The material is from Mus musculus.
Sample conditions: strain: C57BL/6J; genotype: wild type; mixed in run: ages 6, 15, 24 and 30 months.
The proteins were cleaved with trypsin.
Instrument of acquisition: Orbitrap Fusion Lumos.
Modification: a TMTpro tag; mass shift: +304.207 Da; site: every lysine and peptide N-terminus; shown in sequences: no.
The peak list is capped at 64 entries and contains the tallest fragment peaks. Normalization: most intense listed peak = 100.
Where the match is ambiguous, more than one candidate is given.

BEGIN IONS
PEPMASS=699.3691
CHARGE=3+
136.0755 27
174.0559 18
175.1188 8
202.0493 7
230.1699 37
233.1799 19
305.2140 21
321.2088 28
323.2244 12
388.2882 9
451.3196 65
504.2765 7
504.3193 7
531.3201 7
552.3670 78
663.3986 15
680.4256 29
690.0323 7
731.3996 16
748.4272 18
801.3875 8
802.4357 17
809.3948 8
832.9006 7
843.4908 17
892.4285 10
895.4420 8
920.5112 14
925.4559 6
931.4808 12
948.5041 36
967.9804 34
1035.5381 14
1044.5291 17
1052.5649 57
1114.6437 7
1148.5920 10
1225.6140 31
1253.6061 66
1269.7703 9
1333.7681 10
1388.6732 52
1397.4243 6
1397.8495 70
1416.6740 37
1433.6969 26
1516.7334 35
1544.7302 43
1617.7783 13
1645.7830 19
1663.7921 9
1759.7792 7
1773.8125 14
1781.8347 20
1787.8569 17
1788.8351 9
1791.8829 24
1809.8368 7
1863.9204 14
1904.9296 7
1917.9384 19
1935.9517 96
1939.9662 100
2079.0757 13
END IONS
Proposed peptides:
- SRAEAESW[Dioxidation]YQTK: very likely
Mods: dioxidation on W8
Monoisotopic mass: 2095.0831 Da
Mass error: +1.1 ppm
Bond coverage: 7 of 11
Measured neutral mass: 2095.085 Da
Annotation:
136.0755 imm Y
305.2140 whole tag
451.3196 y1
531.3201 b2-NH3
552.3670 y2
663.3986 y3-NH3
680.4256 y3
731.3996 b4-NH3
748.4272 b4
802.4357 b5-NH3
843.4908 y4
920.5112 a6
931.4808 b6-NH3
948.5041 b6
1035.5381 b7
1044.5291 y5-NH3
1148.5920 y6
1225.6140 a8
1253.6061 b8
1388.6732 a9
1416.6740 b9
1516.7334 a10
1544.7302 b10
1617.7783 a11
1645.7830 b11